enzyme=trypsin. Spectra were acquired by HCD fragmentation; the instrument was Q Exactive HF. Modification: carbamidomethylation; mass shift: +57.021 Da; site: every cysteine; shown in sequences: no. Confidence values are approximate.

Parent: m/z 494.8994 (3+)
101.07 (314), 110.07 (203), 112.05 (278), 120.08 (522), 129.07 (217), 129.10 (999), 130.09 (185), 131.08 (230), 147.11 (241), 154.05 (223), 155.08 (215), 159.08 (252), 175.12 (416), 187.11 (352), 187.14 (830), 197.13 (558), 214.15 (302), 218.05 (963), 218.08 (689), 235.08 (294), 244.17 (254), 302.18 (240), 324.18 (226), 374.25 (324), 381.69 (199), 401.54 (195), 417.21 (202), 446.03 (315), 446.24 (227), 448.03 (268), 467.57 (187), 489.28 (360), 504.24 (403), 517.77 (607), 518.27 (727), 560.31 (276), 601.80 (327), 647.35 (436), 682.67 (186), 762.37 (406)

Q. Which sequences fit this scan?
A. QLSM[Oxidation]SSADSADAKR
Confidence: very high

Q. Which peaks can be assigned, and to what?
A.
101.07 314 a1
110.07 203 none
112.05 278 none
120.08 522 none
129.07 217 none
129.10 999 none
130.09 185 none
131.08 230 none
147.11 241 none
154.05 223 none
155.08 215 none
159.08 252 none
175.12 416 y1
187.11 352 none
187.14 830 none
197.13 558 none
214.15 302 a2
218.05 963 none
218.08 689 none
235.08 294 none
244.17 254 none
302.18 240 none
324.18 226 y6++
374.25 324 y3
381.69 199 y7++
401.54 195 none
417.21 202 y8++
446.03 315 none
446.24 227 none
448.03 268 none
467.57 187 none
489.28 360 y4
504.24 403 y10++
517.77 607 none
518.27 727 none
560.31 276 y5
601.80 327 none
647.35 436 y6
682.67 186 none
762.37 406 y7

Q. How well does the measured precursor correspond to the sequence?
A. theoretical_mz=494.9000; error=-1.1 ppm.

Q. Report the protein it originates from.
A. Protein PRRC2B (PRRC2B, Q5JSZ5), residues 414 to 427.

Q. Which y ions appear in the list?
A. y1, y3, y4, y5, y6, y7, y8 and y10.

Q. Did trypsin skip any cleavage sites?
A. 1 (after K13).